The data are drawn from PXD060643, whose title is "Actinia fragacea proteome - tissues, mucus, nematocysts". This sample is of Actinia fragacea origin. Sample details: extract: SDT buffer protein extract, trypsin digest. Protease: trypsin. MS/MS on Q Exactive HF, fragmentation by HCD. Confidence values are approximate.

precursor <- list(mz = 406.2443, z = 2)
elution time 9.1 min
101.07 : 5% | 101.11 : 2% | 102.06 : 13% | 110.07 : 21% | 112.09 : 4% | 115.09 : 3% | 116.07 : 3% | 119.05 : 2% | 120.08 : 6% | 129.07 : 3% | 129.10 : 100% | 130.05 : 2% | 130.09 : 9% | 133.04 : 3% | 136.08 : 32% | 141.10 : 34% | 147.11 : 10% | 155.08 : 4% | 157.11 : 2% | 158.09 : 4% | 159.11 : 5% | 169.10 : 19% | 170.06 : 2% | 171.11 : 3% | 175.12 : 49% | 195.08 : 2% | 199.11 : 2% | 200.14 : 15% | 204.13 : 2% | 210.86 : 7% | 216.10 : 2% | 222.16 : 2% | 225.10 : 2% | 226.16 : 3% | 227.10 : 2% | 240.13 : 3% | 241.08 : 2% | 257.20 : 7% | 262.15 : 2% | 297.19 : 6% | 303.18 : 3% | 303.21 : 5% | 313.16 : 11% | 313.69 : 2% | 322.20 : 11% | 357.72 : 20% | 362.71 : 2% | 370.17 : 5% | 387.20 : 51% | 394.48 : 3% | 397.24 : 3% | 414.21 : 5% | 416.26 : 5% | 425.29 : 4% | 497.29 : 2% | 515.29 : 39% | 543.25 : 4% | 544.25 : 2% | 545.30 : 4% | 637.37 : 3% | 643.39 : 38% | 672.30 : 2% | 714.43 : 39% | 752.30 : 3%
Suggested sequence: PAKKPDR
Assignment confidence: almost certain
PTMs: none | Error: +3.5 ppm | Share of listed intensity explained: 54% | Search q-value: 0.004 | From protein: Microtubule-associated protein futsch-like (LOC116298974, A0A6P8ICI1)
Ion assignments:
101.07 : 5% "?" | 101.11 : 2% "imm K" | 102.06 : 13% "?" | 110.07 : 21% "?" | 112.09 : 4% "imm R-17" | 115.09 : 3% "?" | 116.07 : 3% "?" | 119.05 : 2% "?" | 120.08 : 6% "?" | 129.07 : 3% "?" | 129.10 : 100% "?" | 130.05 : 2% "?" | 130.09 : 9% "?" | 133.04 : 3% "?" | 136.08 : 32% "?" | 141.10 : 34% "a2" | 147.11 : 10% "?" | 155.08 : 4% "?" | 157.11 : 2% "y1-18" | 158.09 : 4% "y1-17" | 159.11 : 5% "?" | 169.10 : 19% "b2" | 170.06 : 2% "?" | 171.11 : 3% "?" | 175.12 : 49% "y1" | 195.08 : 2% "?" | 199.11 : 2% "?" | 200.14 : 15% "int AK" | 204.13 : 2% "?" | 210.86 : 7% "?" | 216.10 : 2% "?" | 222.16 : 2% "?" | 225.10 : 2% "?" | 226.16 : 3% "int KP" | 227.10 : 2% "?" | 240.13 : 3% "?" | 241.08 : 2% "?" | 257.20 : 7% "int KK" | 262.15 : 2% "?" | 297.19 : 6% "b3" | 303.18 : 3% "?" | 303.21 : 5% "?" | 313.16 : 11% "?" | 313.69 : 2% "y5-17^2" | 322.20 : 11% "y5^2" | 357.72 : 20% "y6^2" | 362.71 : 2% "?" | 370.17 : 5% "y3-17" | 387.20 : 51% "y3" | 394.48 : 3% "?" | 397.24 : 3% "precursor-18^2" | 414.21 : 5% "?" | 416.26 : 5% "?" | 425.29 : 4% "b4" | 497.29 : 2% "y4-18" | 515.29 : 39% "y4" | 543.25 : 4% "?" | 544.25 : 2% "?" | 545.30 : 4% "?" | 637.37 : 3% "b6" | 643.39 : 38% "y5" | 672.30 : 2% "?" | 714.43 : 39% "y6" | 752.30 : 3% "?"